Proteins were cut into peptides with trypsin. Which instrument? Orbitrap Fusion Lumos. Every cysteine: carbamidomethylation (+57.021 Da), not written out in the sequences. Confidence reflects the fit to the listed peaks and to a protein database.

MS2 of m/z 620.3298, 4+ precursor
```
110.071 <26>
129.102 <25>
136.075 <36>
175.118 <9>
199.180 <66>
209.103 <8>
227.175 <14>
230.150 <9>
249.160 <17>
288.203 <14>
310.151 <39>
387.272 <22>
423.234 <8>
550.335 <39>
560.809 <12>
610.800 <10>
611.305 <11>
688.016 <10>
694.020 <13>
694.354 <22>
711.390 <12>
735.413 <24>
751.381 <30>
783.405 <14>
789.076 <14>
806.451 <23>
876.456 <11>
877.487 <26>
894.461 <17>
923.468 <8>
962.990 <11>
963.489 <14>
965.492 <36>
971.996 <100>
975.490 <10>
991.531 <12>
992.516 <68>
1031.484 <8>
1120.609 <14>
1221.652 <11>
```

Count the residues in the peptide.
Length: 23 residues.

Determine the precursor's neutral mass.
The value is 2477.290 Da, the product of (m/z − 1.00728) and 4.

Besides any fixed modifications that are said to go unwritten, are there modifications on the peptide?
Negative.

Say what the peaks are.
[(175.118, "y1"), (288.203, "y2"), (387.272, "y3"), (550.335, "y4"), (735.413, "y6"), (806.451, "y7"), (877.487, "y8"), (992.516, "y9"), (1120.609, "y10"), (560.809, "y10^2+"), (1221.652, "y11"), (711.390, "y13^2+"), (923.468, "y17^2+"), (971.996, "y18^2+"), (694.020, "y19^3+"), (751.381, "y21^3+"), (789.076, "y22^3+"), (227.175, "b2"), (894.461, "b9"), (975.490, "y9-17"), (962.990, "y18-18^2+"), (963.489, "y18-17^2+"), (876.456, "b9-18"), (199.180, "a2"), (209.103, "AH internal"), (230.150, "TK internal"), (310.151, "TAH internal"), (423.234, "LTAH internal"), (110.071, "imm(H)"), (136.075, "imm(Y)"), (694.354, "y19^3+ iso1")]

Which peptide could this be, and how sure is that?
LLTAHPSSSYSLTKDAAGQYVLR
Posterior probability: 0.99

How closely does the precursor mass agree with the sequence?
The m/z should be 620.3301 in theory, so the error is -0.5 ppm.

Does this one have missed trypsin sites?
No cut occurred after K14, so the count is 1.